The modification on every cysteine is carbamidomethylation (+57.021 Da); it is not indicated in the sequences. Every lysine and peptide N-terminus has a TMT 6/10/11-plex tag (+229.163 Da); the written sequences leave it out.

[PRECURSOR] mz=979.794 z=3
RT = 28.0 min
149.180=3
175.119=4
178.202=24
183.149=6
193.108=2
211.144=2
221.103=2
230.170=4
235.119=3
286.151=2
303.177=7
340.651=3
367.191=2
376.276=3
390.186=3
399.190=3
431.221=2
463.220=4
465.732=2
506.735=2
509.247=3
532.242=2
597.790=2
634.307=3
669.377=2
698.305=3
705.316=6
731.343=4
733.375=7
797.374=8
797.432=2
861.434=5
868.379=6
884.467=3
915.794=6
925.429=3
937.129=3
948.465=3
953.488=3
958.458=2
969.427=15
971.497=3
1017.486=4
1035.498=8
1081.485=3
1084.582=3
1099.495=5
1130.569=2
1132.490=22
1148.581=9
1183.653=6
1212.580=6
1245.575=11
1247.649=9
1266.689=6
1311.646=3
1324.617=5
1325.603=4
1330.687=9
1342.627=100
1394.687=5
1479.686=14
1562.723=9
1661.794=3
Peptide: SM(diox)MSVQSSLVM(ox)HPIYTYGSEEQR (confidence 0.45) or SMM(diox)SVQSSLVM(ox)HPIYTYGSEEQR (confidence 0.45)
These differ only in where the modification sits.
Source protein: Glutaryl-CoA dehydrogenase, mitochondrial (Gcdh, Q60759) | Protein's organism: Mus musculus
Fragment assignments (best match):
149.180=3 none
175.119=4 y(1)
178.202=24 none
183.149=6 int PI-28
193.108=2 none
211.144=2 int PI
221.103=2 none
230.170=4 whole tag
235.119=3 int HP
286.151=2 y(2)-17
303.177=7 y(2)
340.651=3 none
367.191=2 none
376.276=3 none
390.186=3 none
399.190=3 none
431.221=2 none
463.220=4 none
465.732=2 none
506.735=2 none
509.247=3 none
532.242=2 none
597.790=2 none
634.307=3 none
669.377=2 none
698.305=3 b(4)
705.316=6 y(6)
731.343=4 y(12)-18(2+)
733.375=7 none
797.374=8 b(5)
797.432=2 none
861.434=5 none
868.379=6 y(7)
884.467=3 none
915.794=6 none
925.429=3 b(6)
937.129=3 none
948.465=3 none
953.488=3 none
958.458=2 parent-64(3+)
969.427=15 y(8)
971.497=3 none
1017.486=4 none
1035.498=8 b(16)(2+)
1081.485=3 b(8)-18
1084.582=3 none
1099.495=5 b(8)
1130.569=2 none
1132.490=22 y(9)
1148.581=9 none
1183.653=6 none
1212.580=6 b(9)
1245.575=11 y(10)
1247.649=9 none
1266.689=6 none
1311.646=3 b(10)
1324.617=5 y(11)-18
1325.603=4 y(11)-17
1330.687=9 none
1342.627=100 y(11)
1394.687=5 b(11)-64
1479.686=14 y(12)
1562.723=9 y(13)-64
1661.794=3 y(14)-64

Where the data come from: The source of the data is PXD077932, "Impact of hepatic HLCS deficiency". Organism of origin: Mus musculus. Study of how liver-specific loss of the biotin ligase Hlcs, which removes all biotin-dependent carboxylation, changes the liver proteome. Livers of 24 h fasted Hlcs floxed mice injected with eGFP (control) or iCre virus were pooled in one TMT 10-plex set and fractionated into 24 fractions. Conditions of this sample: run type: fraction series; material: liver; genotype: Hlcs floxed; time: 24 h fasted; tmt mix: eGFP-injected control and iCre-injected Hlcs liver knockout; fraction: 1. Digestion of the proteins employed trypsin. Fragmentation by HCD; spectra measured on Orbitrap Fusion Lumos.